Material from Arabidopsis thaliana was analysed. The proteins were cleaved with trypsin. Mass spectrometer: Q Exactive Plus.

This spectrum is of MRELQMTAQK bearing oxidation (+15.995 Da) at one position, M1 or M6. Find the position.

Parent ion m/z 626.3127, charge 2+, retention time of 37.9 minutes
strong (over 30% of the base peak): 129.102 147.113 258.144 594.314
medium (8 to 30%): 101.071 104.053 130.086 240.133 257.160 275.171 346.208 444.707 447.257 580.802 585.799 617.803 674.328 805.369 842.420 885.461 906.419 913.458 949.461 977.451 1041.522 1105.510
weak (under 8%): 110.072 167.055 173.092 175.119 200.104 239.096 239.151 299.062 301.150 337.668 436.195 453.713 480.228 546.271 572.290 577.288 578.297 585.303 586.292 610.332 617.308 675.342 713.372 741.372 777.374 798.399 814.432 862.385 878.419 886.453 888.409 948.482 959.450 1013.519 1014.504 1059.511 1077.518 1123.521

Modification site M1, peptide M[Oxidation]RELQMTAQK. Putting the modification on M1 matches b(5)²⁺ at 337.668, y(5) at 578.297 and b(5) at 674.328; putting it on M6 does not.

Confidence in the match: 0.99
Peak assignments: Q immonium (101.071); M immonium (104.053); y(1)-H2O (129.102); y(1)-NH3 (130.086); y(1) (147.113); int TA (173.092); int AQ (200.104); y(2)-H2O (257.160); y(2)-NH3 (258.144); y(2) (275.171); int TAQ (301.150); b(5)²⁺ (337.668); y(3) (346.208); b(7)-H2O²⁺ (444.707); y(4) (447.257); b(7)²⁺ (453.713); b(8)-H2O²⁺ (480.228); b(4) (546.271); y(5) (578.297); prec-CH4SO²⁺ (594.314); b(5)-CH4SO (610.332); prec-H2O²⁺ (617.308); prec-NH3²⁺ (617.803); b(5) (674.328); b(6)-CH4SO (741.372); a(6) (777.374); b(6) (805.369); b(7)-CH4SO (842.420); a(7) (878.419); b(7)-H2O (888.409); b(7) (906.419); b(8)-CH4SO (913.458); y(8) (948.482); a(8) (949.461); b(8)-H2O (959.450); b(8) (977.451); a(9) (1077.518); b(9) (1105.510)